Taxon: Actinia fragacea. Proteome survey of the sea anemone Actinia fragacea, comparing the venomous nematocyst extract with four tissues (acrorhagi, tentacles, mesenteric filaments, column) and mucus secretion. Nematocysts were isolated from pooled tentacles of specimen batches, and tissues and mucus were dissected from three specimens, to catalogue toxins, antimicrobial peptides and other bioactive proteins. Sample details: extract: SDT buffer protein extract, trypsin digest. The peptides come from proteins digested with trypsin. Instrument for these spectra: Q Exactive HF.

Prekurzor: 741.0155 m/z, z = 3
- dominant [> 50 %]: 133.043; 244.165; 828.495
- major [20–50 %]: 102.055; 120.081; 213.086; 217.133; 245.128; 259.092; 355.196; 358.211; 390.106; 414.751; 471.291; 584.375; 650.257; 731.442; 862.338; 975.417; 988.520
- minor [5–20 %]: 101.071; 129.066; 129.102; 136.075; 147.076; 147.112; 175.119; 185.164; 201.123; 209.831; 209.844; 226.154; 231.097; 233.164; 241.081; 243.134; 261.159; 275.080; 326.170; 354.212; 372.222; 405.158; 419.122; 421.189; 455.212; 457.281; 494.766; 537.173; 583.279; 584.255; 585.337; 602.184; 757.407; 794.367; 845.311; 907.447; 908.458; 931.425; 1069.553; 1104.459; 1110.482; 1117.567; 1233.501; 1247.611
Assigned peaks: [(147.112, "y1 +K"), (244.165, "y2 +P"), (372.222, "y3 +Q"), (471.291, "y4 +V"), (584.375, "y5 +I"), (731.442, "y6 +F"), (828.495, "y7 +P"), (414.751, "y7²⁺"), (988.520, "y8 +C(cam)"), (494.766, "y8²⁺"), (1117.567, "y9 +E"), (261.159, "b2 +IF"), (421.189, "b3 +C(cam)"), (650.257, "b5 +ND"), (862.338, "b7 +PD"), (975.417, "b8 +I"), (1104.459, "b9 +E"), (1233.501, "b10 +E"), (129.102, "y1-H2O"), (226.154, "y2-H2O"), (354.212, "y3-H2O"), (355.196, "y3-NH3"), (845.311, "b7-NH3"), (233.164, "a2"), (213.086, "internal-DP"), (217.133, "internal-PF-CO"), (231.097, "internal-EE-CO"), (241.081, "internal-EE-H2O"), (243.134, "internal-IE"), (245.128, "internal-PF"), (259.092, "internal-EE"), (275.080, "internal-C(cam)N"), (326.170, "internal-PDI"), (358.211, "internal-PFI"), (390.106, "internal-C(cam)ND"), (405.158, "internal-C(cam)PF"), (419.122, "internal-EEC(cam)"), (455.212, "internal-PDIE"), (457.281, "internal-PFIV"), (537.173, "internal-FC(cam)ND"), (584.255, "internal-PDIEE"), (585.337, "internal-PFIVQ"), (101.071, "imm Q"), (102.055, "imm E"), (120.081, "imm F"), (133.043, "imm C(cam)")]
Sequence: IFC(cam)NDPDIEEC(cam)PFIVQPK 0.99
Molecular formula: C99H149N23O31S2
Calculated monoisotopic mass: 2220.0231 Da
Precursor error: +0.7 ppm
Share of listed intensity explained: 84%
Backbone bonds with an ion: 14 of 17
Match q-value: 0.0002